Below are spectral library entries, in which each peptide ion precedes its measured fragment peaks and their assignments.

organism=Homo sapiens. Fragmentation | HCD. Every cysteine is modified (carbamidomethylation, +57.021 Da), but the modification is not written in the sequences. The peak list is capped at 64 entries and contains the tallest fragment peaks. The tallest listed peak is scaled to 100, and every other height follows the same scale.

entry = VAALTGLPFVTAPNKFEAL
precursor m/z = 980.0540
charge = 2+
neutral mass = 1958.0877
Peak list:
132.102  4.5 (y1)
143.118  5.1 (a2)
171.113  21.7 (b2)
197.129  6.5 (internal LT-H2O)
203.139  4.7 (y2)
215.139  4.7 (internal LT)
242.150  50.8 (b3)
245.129  6.2 (internal PF)
254.150  4.6 (internal LTG-H2O)
272.160  10.1 (internal LTG)
286.176  4.5 (internal ALT)
310.213  7.7
325.187  9.9
327.239  12.3 (a4)
339.203  8.6
340.197  17.3 (internal PNK)
343.198  10.3 (internal ALTG)
355.234  9.7 (b4)
357.213  5.9 (internal AALT)
382.209  7.1
385.245  4.9 (internal LTGL)
396.223  4.8
400.219  6.7
412.257  5.5
414.233  12.6
423.296  6.2
428.288  6.5 (a5)
438.271  10.2 (b5-H2O)
442.267  5.9
456.280  11.7 (b5)
468.280  6.8
485.309  10.3 (a6)
495.293  24.3 (b6-H2O)
499.328  5.4
509.308  7.8
510.327  5.5
513.303  44.7 (b6)
516.281  7.9 (internal PFVTA)
524.346  4.4
525.342  5.1
527.317  20.7
555.352  7.3
581.367  8.6
598.393  15.0 (a7)
608.377  21.1 (b7-H2O)
616.307  9.2 (internal PNKFE)
626.388  25.0 (b7)
687.346  19.8 (internal PNKFEA)
758.384  5.0
800.436  5.0 (y7-H2O)
818.441  46.6 (y7)
855.473  5.3
889.478  14.9 (y8)
990.525  17.2 (y9)
1002.543  6.0
1089.594  5.5 (y10)
1131.583  12.9
1202.620  12.1
1219.615  4.8
1315.707  4.8 (y12-H2O)
1316.703  5.9 (y12-H2O M+1)
1333.716  100.0 (y12)
1503.821  13.7 (y14)
1604.874  9.9 (y15)
//
How sure: 0.99

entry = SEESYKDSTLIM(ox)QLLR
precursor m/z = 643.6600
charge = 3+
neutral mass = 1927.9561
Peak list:
101.071  14.3 (imm. Q)
102.055  19.9 (imm. E)
104.053  8.4 (imm. M)
110.072  25.8
120.081  41.5
126.055  11.0
129.102  46.5
130.065  17.2
132.081  8.4
136.076  69.8 (imm. Y)
147.113  20.0
154.050  13.9
155.127  10.3
157.133  9.4
159.092  30.9
170.060  10.1
171.076  16.1
173.129  17.2
175.119  32.1 (y1)
180.102  8.4
185.128  10.8
185.165  8.8
189.087  63.8 (a2)
199.181  13.7
201.123  22.6
213.088  8.4
215.139  12.6 (internal TL)
217.082  66.2 (b2)
243.133  11.5
276.101  9.3 (internal M(ox)Q)
277.155  10.7
288.202  24.1 (y2)
338.693  11.2 (y5++)
395.237  23.4 (y6++)
401.288  20.3 (y3)
487.223  10.8
529.346  49.9 (y4)
532.250  10.3
545.292  13.0
576.636  8.5
612.382  53.5 (y5-CH4SO)
622.327  9.0 (precursor-CH4SO+++)
624.315  10.1
625.328  11.8
633.298  8.8
676.382  100.0 (y5)
683.875  9.1
725.467  30.1 (y6-CH4SO)
762.340  12.4
789.466  48.1 (y6)
790.354  12.0
795.402  10.5
824.432  29.2
825.446  17.6
848.437  9.0 (y14-NH3++)
856.948  16.5 (y14++)
902.542  12.5 (y7)
937.515  9.4
991.419  9.5
1009.405  23.9 (b9-H2O)
1027.428  29.0 (b9)
1028.412  10.8
1140.506  25.3 (b10)
1205.650  8.6 (y10)
//
How sure: 0.99

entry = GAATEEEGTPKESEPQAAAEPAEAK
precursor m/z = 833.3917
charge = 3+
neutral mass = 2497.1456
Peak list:
112.076  10.9
115.087  16.3
129.066  16.4 (b2)
129.102  62.6 (y1-H2O)
147.113  17.4 (y1)
155.082  16.3 (internal AT-H2O)
169.097  9.1 (internal PA)
173.092  11.4 (internal AT)
185.092  8.2
187.108  44.5
198.124  12.6 (internal PQ-CO)
200.103  19.9 (b3)
201.088  14.0 (internal AE)
213.087  12.0 (internal TE-H2O)
218.150  21.5 (y2)
226.119  45.8 (internal PQ)
226.155  27.2 (internal PK)
231.098  10.3 (internal TE)
241.082  11.9
258.109  8.4
268.129  8.6
283.139  16.6 (b4-H2O)
297.156  24.1 (internal PQA)
298.139  18.7 (internal AEP)
301.151  14.3 (b4)
325.151  13.0
341.146  8.7
347.192  14.5 (y3)
355.198  11.7 (internal PKE)
368.193  9.3 (internal PQAA)
369.176  20.7 (internal AAEP)
387.188  9.0
412.184  15.2 (b5-H2O)
447.241  9.3
515.282  100.0 (y5)
533.264  10.8 (y11-NH3++)
541.225  10.3 (b6-H2O)
541.777  26.1 (y11++)
553.262  11.5
568.274  9.7 (internal PQAAAE)
571.272  25.7 (internal PKESE)
598.355  19.2
644.325  17.1 (y6)
711.334  10.0
715.362  28.4 (y7)
786.399  34.1 (y8)
817.904  8.3 (y16-H2O++)
826.911  15.0 (y16++)
828.339  10.5 (b9-H2O)
846.349  8.4 (b9)
857.434  44.3 (y9)
872.897  20.4
893.472  11.7
896.940  9.0 (y18-H2O++)
968.469  10.3 (y10-NH3)
985.497  8.6 (y10)
991.456  8.9
1026.487  9.9
1082.550  43.4 (y11)
1138.539  10.3
1174.526  12.9
1398.605  10.8 (b14-H2O)
1416.610  18.6 (b14)
1427.658  9.8 (y14)
//
How sure: 0.99

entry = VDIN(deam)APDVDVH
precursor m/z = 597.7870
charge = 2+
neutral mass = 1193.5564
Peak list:
102.056  15.7
110.072  32.0 (imm. H)
120.081  25.4
129.103  7.2
130.086  5.3
136.076  17.3
137.117  35.3
143.118  8.6
155.127  5.9
156.077  50.6 (y1)
159.077  6.8 (internal N(deam)A-CO)
159.092  16.6
169.097  17.4 (internal AP)
185.127  5.5
187.072  29.2 (internal N(deam)A)
187.108  32.6 (a2)
199.180  6.9
201.124  34.8 (internal DI-CO)
213.087  10.6 (internal PD)
215.103  68.4 (b2)
215.135  8.2
229.119  48.2 (internal DI)
243.135  9.3
252.180  4.8
255.145  35.0 (y2)
256.166  14.4
282.181  5.5
286.140  12.6
300.156  9.4 (internal IN(deam)A)
312.156  9.7 (internal PDV)
328.187  6.0 (b3)
341.164  13.7 (y6++)
344.145  25.0 (internal DIN(deam))
357.070  5.2
370.172  22.2 (y3)
375.693  5.7
376.684  6.3 (y7++)
401.166  27.0
415.180  13.1 (internal DIN(deam)A)
425.202  5.3 (b4-H2O)
427.182  42.0 (internal PDVD)
443.216  15.9 (b4)
469.239  17.0 (y4)
514.250  5.1 (b5)
526.251  30.0 (internal PDVDV)
540.772  6.7
569.294  6.1
584.264  8.4 (y5)
613.331  7.7
663.303  6.2
681.320  100.0 (y6)
712.312  6.6
750.376  7.9
752.357  45.2 (y7)
765.366  4.8
779.371  5.9
849.375  5.0 (y8-H2O)
851.380  5.1
867.385  53.6 (y8)
878.437  16.0
911.400  10.8
980.473  19.7 (y9)
991.510  6.2
1095.495  10.4 (y10)
//
How sure: 0.99